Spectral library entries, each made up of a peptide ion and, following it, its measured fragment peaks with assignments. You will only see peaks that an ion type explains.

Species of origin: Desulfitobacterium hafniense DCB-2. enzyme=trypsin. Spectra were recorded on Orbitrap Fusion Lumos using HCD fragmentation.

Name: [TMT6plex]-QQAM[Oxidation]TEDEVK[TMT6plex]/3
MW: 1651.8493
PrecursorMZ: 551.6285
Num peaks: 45
102.056 76 imm(E)
203.104 63 internal TE-CO
213.089 45 internal TE-H2O
217.084 55 internal ED-CO
219.081 15 internal AM[Oxidation]
227.068 40 internal ED-H2O
230.172 225 whole tag
231.082 79 internal M[Oxidation]T-H2O
231.099 68 internal TE
245.079 118 internal ED
249.092 34 internal M[Oxidation]T
328.117 43 internal TED-H2O
330.237 54 a1
346.127 62 internal TED
358.232 256 b1
359.253 19 y1-NH3
376.279 999 y1
458.297 88 a2
469.265 17 b2-NH3
475.349 617 y2
486.292 757 b2
529.335 161 a3
540.303 53 b3-NH3
557.330 900 b3
586.382 148 y3-H2O
604.392 325 y3
640.367 172 b4-CH4SO
701.410 39 y4-H2O
704.366 278 b4
719.420 566 y4
741.416 45 b5-CH4SO
777.419 20 a5
787.404 55 b5-H2O
805.414 78 b5
830.453 85 y5-H2O
848.464 94 y5
870.460 38 b6-CH4SO
931.501 16 y6-H2O
934.458 31 b6
949.512 78 y6
985.487 71 b7-CH4SO
1049.486 44 b7
1114.530 25 b8-CH4SO
1115.534 25 b8-CH4SO isotope
1178.530 25 b8
ID confidence: 0.99